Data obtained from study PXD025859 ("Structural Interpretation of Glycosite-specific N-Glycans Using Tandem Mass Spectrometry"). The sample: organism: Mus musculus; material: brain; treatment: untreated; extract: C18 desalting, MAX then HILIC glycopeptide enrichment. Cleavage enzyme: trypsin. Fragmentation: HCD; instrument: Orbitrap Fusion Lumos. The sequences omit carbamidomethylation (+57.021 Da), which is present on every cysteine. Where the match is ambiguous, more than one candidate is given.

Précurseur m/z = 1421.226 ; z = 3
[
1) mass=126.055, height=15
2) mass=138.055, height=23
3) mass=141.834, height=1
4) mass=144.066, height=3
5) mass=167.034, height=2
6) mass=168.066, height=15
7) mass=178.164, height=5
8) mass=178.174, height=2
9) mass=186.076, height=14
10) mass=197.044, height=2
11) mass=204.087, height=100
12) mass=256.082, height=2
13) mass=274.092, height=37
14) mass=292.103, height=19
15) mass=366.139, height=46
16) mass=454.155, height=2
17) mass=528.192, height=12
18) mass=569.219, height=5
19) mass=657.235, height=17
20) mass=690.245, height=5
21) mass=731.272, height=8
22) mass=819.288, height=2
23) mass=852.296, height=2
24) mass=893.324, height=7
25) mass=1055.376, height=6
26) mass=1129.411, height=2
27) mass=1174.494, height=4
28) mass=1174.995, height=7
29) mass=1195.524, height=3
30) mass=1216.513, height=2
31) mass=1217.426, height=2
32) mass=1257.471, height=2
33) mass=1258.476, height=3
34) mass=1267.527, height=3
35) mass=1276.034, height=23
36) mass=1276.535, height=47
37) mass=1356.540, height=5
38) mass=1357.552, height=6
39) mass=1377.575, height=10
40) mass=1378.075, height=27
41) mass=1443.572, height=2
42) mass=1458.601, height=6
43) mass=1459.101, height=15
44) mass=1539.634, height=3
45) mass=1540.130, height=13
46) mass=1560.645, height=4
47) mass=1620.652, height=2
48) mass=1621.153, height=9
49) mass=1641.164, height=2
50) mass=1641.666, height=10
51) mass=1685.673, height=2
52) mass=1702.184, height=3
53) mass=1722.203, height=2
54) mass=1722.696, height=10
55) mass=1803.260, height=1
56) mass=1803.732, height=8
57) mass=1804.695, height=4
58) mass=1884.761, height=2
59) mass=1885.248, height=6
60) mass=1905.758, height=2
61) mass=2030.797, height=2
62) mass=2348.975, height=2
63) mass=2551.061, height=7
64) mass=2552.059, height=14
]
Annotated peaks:
1129.411	b9
1257.471	b10
1356.540	b11
1443.572	b12
1685.673	b15
138.055	HexNAc fragment oxonium
144.066	HexNAc fragment oxonium
168.066	HexNAc-2H2O oxonium
186.076	HexNAc-H2O oxonium
204.087	HexNAc oxonium
274.092	NeuAc-H2O oxonium
292.103	NeuAc oxonium
366.139	HexHexNAc oxonium
528.192	Hex2HexNAc oxonium
657.235	HexHexNAcNeuAc oxonium
1174.494	Y0++
1276.034	Y1++
1377.575	Y2++
1458.601	Y3++
1539.634	Y4++
1620.652	Y5++
2551.061	Y1
1174.995	Y0++ iso1
1258.476	b10 iso1
1276.535	Y1++ iso1
1357.552	b11 iso1
1378.075	Y2++ iso1
1459.101	Y3++ iso1
1621.153	Y5++ iso1
2552.059	Y1 iso1
Best hit: DEGDYFCELQVSGANPMSSN[Glycan:HexNAc4Hex5NeuAc1]K, 90%
Modifications: an N-glycan of composition HexNAc4Hex5NeuAc1 on N20 | Chemical formula: C170H265N31O91S2 | Theoretical neutral mass: 4260.6503 Da | Matched intensity: 76% | Bond coverage: 5 of 20 | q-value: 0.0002 | Protein's organism: Mus musculus | Order not fixed by the main ion series: D1-L9, G13-N15, P16-K21